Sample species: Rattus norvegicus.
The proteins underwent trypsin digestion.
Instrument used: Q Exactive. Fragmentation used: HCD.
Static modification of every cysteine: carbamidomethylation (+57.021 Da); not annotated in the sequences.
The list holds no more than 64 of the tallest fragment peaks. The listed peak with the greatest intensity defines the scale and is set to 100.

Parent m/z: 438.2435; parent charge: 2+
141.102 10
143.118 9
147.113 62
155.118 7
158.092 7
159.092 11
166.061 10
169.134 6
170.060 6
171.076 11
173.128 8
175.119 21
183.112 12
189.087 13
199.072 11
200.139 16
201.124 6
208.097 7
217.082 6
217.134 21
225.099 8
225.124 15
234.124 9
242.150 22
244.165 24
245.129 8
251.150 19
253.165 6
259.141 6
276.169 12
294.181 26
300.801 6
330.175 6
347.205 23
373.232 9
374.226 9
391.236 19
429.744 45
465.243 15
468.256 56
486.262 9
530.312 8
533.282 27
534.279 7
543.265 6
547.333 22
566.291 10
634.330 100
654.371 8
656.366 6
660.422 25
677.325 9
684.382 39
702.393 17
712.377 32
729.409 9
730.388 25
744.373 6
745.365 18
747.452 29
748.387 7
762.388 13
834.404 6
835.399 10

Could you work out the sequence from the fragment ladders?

A precursor at m/z 438.2435 with charge 2+ means a neutral mass of 874.472 Da.

We read the y series from the C-terminus, starting from water plus a proton (19.018):
y1 175.119: +156.101 = R
y2 276.169: +101.050 = T
y3 347.205: +71.036 = A
y4 533.282: +186.077 = W
y5 634.330: +101.048 = T
y6 762.388: +128.058 = Q
The whole peptide (MH+) lies 113.09 above the last y ion, matching L/I

The peptide in the match is LQTWATR, at 874.466 Da by calculation. The mass differences alone cannot distinguish L from I.

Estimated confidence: fairly confident, 90%
Fragment matches: [(175.119, "y1"), (276.169, "y2"), (347.205, "y3"), (533.282, "y4"), (634.330, "y5"), (762.388, "y6"), (242.150, "b2"), (158.092, "y1-17"), (259.141, "y2-17"), (330.175, "y3-17"), (744.373, "y6-18"), (745.365, "y6-17"), (225.124, "b2-17"), (159.092, "imm(W)")]